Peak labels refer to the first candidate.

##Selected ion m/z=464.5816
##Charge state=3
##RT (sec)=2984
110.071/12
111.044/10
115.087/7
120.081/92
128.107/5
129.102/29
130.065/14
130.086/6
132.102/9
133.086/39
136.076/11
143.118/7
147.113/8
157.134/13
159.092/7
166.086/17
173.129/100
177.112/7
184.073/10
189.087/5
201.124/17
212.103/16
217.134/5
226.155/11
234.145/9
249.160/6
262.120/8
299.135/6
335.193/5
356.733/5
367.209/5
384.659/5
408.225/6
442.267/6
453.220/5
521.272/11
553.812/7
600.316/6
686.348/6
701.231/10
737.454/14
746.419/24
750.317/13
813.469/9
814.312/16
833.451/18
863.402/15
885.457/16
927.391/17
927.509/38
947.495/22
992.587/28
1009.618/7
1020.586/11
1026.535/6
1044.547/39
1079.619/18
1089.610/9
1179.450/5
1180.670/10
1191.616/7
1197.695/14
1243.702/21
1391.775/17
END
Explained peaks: 147.11 = y1+, 234.15 = y2+, 335.19 = y3+, 521.27 = y4+, 746.42 = y6+, 833.45 = y7+, 947.50 = y8+, 1044.55 = y9+, 1191.62 = y10+, 201.12 = b2+, 129.10 = y1-H2O+, 130.09 = y1-NH3+, 408.23 = y7-H2O++, 1026.54 = y9-H2O+, 173.13 = a2+, 299.14 = internal-PNS, 600.32 = internal-PKWTS, 120.08 = imm F
Top candidate: SLFPNSPKWTSK
Assignment confidence: 99%
Monoisotopic mass: 1390.7245 Da | Protein: Matrilysin (MMP7, P09237) | Neutral mass: 1390.723 Da | Stretches of unproven order: S1-L2, P7-K8

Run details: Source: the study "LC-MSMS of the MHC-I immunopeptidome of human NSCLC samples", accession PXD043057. The sample comes from Homo sapiens. The sample: material: lung tumor tissue; clinical group: non-small cell lung carcinoma; extract: MHC class I immunoprecipitation (W6/32), eluted peptides. Note that the peptides were measured with no protease digestion. Acquired on orbitrap.